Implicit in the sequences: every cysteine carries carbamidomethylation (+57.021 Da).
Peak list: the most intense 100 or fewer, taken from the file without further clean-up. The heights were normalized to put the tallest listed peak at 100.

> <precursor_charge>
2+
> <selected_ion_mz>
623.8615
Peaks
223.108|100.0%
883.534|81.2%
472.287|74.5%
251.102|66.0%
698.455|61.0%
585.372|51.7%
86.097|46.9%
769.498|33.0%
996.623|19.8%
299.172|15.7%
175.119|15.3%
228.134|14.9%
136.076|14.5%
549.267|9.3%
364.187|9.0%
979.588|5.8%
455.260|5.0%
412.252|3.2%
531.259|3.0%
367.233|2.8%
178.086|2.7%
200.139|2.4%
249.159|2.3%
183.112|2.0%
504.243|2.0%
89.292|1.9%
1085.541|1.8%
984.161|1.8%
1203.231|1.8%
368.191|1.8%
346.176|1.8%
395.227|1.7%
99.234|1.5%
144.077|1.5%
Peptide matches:
1) SYLNALLPTVR | confident, 99%
Modifications: none
Error: +0.3 ppm
Explained intensity: 96%
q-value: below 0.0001
Neutral mass: 1245.708 Da
Residues the ladder does not order: S1-Y2, P8-V10
Peak labels: 86.10 Imm-L/I | 136.08 Imm-Y | 175.12 y1 | 200.14 LN-28 internal | 223.11 a2 | 228.13 LN internal | 251.10 b2 | 299.17 LNA internal | 346.18 b3-18 | 364.19 b3 | 412.25 LNAL internal | 455.26 y4-17 | 472.29 y4 | 531.26 b5-18 | 549.27 b5 | 585.37 y5 | 698.46 y6 | 769.50 y7 | 883.53 y8 | 979.59 y9-17 | 996.62 y9

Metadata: In terms of species, the sample is from Nitrososphaera viennensis EN76. Sample conditions: strain: EN76; material: cells; treatment: copper limitation (TETA chelator); time: 13 days; extract: TRIzol protein extract. The proteins had been digested by trypsin. The instrument was Q Exactive Plus. Where isotope peaks gave a fragment's charge, it was converted to its singly charged m/z.